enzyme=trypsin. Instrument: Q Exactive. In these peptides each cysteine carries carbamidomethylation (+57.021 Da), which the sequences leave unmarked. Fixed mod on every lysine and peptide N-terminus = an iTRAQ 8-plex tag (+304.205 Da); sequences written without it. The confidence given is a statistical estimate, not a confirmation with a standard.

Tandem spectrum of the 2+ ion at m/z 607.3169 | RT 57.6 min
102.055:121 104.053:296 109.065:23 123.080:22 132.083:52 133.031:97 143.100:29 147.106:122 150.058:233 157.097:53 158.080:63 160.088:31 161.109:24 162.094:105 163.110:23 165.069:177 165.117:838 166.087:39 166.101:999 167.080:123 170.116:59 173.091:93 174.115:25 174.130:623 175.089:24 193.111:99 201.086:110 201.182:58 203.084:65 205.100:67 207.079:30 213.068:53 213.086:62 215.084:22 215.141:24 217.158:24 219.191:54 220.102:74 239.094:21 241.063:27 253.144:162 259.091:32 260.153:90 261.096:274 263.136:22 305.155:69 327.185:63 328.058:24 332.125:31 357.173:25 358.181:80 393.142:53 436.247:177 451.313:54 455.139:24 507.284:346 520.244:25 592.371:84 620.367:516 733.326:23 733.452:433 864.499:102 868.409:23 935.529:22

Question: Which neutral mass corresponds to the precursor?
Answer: 1212.619 Da, obtained as 2 × (m/z − 1.00728).

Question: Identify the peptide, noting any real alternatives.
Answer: MALLMAEM
ID confidence: near certain, 99%
Alternatives: none found

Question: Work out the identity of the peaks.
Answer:
b3	620.37
b4	733.45
b2	507.28
immonium M	104.05
y1	150.06
b1	436.25
immonium E	102.06
b5	864.50
a3	592.37
y3-H2O	332.13
b6	935.53